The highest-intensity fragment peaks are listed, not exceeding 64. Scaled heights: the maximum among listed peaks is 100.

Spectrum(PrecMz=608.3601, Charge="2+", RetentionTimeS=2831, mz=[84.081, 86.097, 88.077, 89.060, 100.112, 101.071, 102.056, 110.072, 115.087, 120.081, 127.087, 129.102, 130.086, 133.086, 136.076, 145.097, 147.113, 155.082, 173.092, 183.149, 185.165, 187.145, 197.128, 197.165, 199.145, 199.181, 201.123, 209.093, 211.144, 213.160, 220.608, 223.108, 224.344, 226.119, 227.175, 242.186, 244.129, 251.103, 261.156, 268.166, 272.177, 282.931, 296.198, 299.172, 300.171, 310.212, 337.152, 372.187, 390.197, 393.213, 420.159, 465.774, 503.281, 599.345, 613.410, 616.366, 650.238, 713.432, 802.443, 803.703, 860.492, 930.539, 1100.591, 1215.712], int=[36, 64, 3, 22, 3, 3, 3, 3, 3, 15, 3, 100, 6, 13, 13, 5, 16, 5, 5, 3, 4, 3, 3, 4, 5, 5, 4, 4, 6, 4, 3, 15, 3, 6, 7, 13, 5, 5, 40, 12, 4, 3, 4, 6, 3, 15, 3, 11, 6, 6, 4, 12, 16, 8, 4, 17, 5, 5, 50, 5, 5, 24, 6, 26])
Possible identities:
1) ATLKWILENK - high
Elemental formula: C57H94N14O15 | Calculated mass: 1214.7023 Da | Error: +2.7 ppm | Explained intensity: 69% | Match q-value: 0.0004 | Precursor neutral mass: 1214.706 Da | Residues whose order the peaks leave open: A1-T2
Peak assignments: 84.081: immonium K-17, 86.097: immonium L/I, 102.056: immonium E, 129.102: y1-18, 130.086: y1-17, 145.097: a2, 147.113: y1, 155.082: b2-18, 173.092: b2, 199.181: IL-28 internal, 227.175: IL internal, 242.186: LK internal, 244.129: y2-17, 261.156: y2, 268.166: b3-18, 300.171: y5-17(2+), 372.187: y3-18, 390.197: y3, 393.213: y6-17(2+), 465.774: y7(2+), 503.281: y4, 616.366: y5, 713.432: b6, 802.443: y6, 930.539: y7, 1215.712: prec

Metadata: The sample material stems from Homo sapiens. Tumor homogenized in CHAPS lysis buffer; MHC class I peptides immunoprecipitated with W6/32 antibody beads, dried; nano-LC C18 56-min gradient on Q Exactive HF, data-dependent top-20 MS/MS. Recorded for this sample: material: ovarian tumor tissue; clinical group: high-grade serous ovarian carcinoma; extract: MHC class I immunoprecipitated peptides (W6/32). These are peptides measured without any protease digest. Acquired on Q Exactive HF.